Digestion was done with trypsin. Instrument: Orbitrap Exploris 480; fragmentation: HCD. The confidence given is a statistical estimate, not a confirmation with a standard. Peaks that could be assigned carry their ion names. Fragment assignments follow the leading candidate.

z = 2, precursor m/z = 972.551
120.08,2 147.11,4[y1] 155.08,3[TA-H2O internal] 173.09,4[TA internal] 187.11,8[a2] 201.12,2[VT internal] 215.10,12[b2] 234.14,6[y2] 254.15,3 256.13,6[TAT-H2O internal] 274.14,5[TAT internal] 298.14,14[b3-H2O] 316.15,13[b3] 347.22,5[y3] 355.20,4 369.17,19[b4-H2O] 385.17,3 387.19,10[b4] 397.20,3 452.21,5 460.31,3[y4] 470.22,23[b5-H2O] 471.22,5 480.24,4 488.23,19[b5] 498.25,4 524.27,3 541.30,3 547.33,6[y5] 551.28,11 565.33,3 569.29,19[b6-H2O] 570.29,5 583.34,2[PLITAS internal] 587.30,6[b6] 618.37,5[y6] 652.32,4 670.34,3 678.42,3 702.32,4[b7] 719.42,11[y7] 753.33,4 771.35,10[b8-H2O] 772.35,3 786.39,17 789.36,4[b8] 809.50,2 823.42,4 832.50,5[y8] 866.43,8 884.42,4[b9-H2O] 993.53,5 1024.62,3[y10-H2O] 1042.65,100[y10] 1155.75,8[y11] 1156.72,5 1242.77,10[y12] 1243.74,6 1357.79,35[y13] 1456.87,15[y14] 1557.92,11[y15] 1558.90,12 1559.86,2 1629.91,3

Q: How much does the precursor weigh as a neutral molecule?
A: Result 1943.087 Da; calc: (m/z − 1.00728) × 2.

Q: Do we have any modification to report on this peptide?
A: The answer is no.

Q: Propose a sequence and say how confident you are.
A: {"DVTATVDSIPLITASILSK": "high"}

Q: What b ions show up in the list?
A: b2, b3, b4, b5, b6, b7 and b8.